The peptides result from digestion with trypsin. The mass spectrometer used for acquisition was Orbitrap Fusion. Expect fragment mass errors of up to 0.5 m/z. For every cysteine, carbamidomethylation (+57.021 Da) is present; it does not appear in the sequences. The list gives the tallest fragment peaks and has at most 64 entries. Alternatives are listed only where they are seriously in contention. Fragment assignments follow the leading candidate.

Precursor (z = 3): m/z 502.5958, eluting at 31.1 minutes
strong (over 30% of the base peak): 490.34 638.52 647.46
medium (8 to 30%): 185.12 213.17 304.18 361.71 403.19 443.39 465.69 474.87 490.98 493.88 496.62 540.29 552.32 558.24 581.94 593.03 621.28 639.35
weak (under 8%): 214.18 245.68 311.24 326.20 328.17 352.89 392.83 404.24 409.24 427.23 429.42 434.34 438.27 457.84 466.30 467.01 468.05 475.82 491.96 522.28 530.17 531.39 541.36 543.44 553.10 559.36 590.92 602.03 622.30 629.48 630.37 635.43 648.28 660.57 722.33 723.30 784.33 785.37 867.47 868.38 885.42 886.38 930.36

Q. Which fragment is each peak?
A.
- 304.18: y2
- 403.19: y3
- 490.34: y4
- 621.28: y5
- 722.33: y6
- 361.71: y6++
- 474.87: y8++
- 590.92: y10++
- 647.46: y11++
- 213.17: b2
- 326.20: b3
- 427.23: b4
- 558.24: b5
- 328.17: b6++
- 784.33: b7
- 392.83: b7++
- 885.42: b8
- 443.39: b8++
- 552.32: b10++
- 465.69: y8-H2O++
- 581.94: y10-H2O++
- 638.52: y11-H2O++
- 409.24: b4-H2O
- 867.47: b8-H2O
- 593.03: b11-H2O++
- 185.12: a2
- 540.29: y9++ or b5-H2O
- 496.62: precursor-H2O+++
- 404.24: y3 isotope
- 559.36: b5 isotope
- 622.30: y5 isotope
- 723.30: y6 isotope
- 785.37: b7 isotope
- 868.38: b8-H2O isotope
- 886.38: b8 isotope

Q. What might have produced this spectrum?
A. VILTMPETMSVER (prob. 99%)

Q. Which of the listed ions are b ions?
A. b2, b3, b4, b5, b6, b7, b8 and b10.

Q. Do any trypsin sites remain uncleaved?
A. None were missed.

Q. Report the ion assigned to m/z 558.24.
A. m/z: 558.24 | Ion: b5 | Description: the first 5 residues (VILTM), charge 1+

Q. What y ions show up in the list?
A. y2, y3, y4, y5, y6, y8, y10 and y11.